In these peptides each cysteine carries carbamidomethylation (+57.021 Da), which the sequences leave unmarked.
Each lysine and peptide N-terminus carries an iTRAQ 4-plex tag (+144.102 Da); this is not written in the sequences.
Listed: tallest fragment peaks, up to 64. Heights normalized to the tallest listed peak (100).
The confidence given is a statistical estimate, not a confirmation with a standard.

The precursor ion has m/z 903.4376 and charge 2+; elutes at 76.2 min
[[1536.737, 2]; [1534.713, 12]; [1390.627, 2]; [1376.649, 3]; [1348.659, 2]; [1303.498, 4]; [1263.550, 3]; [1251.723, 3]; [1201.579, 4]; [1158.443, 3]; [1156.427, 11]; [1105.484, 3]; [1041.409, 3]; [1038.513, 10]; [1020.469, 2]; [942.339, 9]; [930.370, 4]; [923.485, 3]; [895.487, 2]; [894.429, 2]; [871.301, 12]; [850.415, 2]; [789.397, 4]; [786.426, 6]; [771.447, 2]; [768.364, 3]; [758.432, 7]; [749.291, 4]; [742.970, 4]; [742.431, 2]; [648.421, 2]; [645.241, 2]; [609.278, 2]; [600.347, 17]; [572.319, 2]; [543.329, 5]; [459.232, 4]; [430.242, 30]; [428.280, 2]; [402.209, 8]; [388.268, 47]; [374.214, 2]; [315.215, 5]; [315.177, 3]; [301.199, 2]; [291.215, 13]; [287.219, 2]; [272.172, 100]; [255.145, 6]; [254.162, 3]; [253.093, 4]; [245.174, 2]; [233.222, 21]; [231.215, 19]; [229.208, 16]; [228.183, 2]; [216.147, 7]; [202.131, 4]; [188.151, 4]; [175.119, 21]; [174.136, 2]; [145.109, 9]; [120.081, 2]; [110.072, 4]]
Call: AVDLGWHDYFADPR
Conf.: 99%
Modifications: only the fixed ones; Calculated mass: 1804.8655 Da; Precursor error: -2.7 ppm; Cleavages seen: 12 of 13; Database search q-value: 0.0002; Order taken from the database: A11-D12
Matched peaks:
110.072  immonium H
120.081  immonium F
145.109  tag ion
175.119  y1+
188.151  a1+
216.147  b1+
253.093  int(HD)
254.162  y2-H2O+
255.145  y2-NH3+
272.172  y2+
287.219  a2+
315.215  b2+
430.242  b3+
543.329  b4+
600.347  b5+
758.432  a6+
768.364  y6+
786.426  b6+
894.429  p-H2O++
895.487  a7+
923.485  b7+
1038.513  b8+
1201.579  b9+
1263.550  y10+
1348.659  b10+
1376.649  y11+
1534.713  b12+

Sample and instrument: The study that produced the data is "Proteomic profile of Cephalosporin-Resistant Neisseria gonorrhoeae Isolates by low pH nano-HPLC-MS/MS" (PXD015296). Sample species: Neisseria gonorrhoeae. The sample: material: cells; medium: GC agar; time: 20 h growth; extract: whole-cell lysate, tryptic peptides; itraq channels: reference strain ATCC 49226 (114) and three cephalosporin-resistant clinical isolates (115, 116, 117). Digestion: trypsin. Instrument of acquisition: Q Exactive.